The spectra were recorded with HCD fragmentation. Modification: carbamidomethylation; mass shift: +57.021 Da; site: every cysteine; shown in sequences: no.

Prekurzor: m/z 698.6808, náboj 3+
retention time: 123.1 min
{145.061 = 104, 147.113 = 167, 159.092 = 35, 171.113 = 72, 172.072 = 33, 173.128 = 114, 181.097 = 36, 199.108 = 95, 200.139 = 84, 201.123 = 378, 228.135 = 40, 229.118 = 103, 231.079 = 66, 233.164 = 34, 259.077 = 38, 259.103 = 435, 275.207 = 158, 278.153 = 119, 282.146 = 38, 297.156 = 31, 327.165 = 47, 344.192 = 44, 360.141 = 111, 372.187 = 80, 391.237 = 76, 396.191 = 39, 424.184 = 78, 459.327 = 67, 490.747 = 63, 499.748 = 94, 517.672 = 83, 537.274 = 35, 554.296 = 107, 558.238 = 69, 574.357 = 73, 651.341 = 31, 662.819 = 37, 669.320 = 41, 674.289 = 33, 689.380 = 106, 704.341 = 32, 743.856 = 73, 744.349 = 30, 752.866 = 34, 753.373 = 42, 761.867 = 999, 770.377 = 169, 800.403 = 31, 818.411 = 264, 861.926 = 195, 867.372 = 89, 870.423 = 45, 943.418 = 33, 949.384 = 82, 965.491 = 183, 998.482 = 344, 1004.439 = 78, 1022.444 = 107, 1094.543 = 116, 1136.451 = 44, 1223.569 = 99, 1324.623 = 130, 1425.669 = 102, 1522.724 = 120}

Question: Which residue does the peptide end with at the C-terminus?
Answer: K, that is, lysine.

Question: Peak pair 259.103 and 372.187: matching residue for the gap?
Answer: The two peaks differ by 113.084; this matches leucine or isoleucine (L/I), residue mass 113.084.

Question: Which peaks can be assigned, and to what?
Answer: [(147.113, "y1 +K"), (275.207, "y2 +K"), (459.327, "y4 +AI"), (574.357, "y5 +D"), (689.380, "y6 +D"), (965.491, "y8 +FE"), (1094.543, "y9 +E"), (1223.569, "y10 +E"), (1324.623, "y11 +T"), (662.819, "y11^2"), (1425.669, "y12 +T"), (1522.724, "y13 +P"), (761.867, "y13^2"), (861.926, "y15^2 +SL"), (145.061, "b2 +SG"), (259.103, "b3 +N"), (372.187, "b4 +L"), (800.403, "y7-18"), (704.341, "y12-18^2"), (752.866, "y13-18^2"), (554.296, "b6-18"), (651.341, "b7-18"), (753.373, "b8-17"), (344.192, "a4"), (171.113, "int(PT-28)"), (172.072, "int(GN)"), (173.128, "int(LS-28)"), (181.097, "int(PT-18)"), (199.108, "int(PT)"), (200.139, "int(NL-28)"), (201.123, "int(LS)"), (228.135, "int(NL)"), (360.141, "int(TEE)"), (558.238, "int(PTTEE)")]

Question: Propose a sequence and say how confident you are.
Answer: SGNLSLPTTEEFEDDAIKK
How sure: almost certain, 99%

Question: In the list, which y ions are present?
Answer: y1, y2, y4, y5, y6, y8, y9, y10, y11, y12, y13 and y15.